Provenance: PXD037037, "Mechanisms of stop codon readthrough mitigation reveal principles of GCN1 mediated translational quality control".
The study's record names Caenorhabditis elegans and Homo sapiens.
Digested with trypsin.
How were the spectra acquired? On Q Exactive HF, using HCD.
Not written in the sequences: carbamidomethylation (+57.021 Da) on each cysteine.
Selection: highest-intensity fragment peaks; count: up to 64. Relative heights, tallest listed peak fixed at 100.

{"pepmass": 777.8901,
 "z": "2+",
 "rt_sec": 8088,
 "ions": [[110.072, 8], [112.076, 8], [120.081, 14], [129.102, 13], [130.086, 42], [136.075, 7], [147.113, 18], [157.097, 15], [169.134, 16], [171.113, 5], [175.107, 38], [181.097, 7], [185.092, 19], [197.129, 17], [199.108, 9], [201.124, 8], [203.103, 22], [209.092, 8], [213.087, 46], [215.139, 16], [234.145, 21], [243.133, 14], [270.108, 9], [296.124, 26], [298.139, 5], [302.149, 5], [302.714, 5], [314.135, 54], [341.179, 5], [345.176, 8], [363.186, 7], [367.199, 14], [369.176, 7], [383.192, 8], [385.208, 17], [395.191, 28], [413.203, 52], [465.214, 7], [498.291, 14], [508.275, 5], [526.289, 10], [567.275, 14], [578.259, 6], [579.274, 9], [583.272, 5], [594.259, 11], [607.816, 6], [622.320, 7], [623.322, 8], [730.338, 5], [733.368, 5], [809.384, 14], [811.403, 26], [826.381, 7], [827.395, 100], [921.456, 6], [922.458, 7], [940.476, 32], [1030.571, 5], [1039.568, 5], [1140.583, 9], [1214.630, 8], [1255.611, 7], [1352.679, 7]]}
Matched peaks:
y1 +K: 147.113
y2 +S: 234.145
y3 +E: 363.186
y5 +GF: 567.275
y7 +P[Oxidation]F: 827.395
y8 +I: 940.476
y10 +TV: 1140.583
y11 +D: 1255.611
y12 +P: 1352.679
b2 +TT: 203.103
y1-H2O: 129.102
y1-NH3: 130.086
y3-H2O: 345.176
y7-H2O: 809.384
y8-H2O: 922.458
b2-H2O: 185.092
a2: 175.107
internal TPD-H2O: 296.124
internal TPD: 314.135
internal PDTV: 413.203
internal P[Oxidation]FGF: 465.214
internal PDTVI: 526.289
internal P[Oxidation]FGFE: 594.259
Imm-F: 120.081
Best hit: TTPDTVIP[Oxidation]FGFESK (prob. 50%); alternatively none of these (prob. 50%)
Observed mass: 1553.766 Da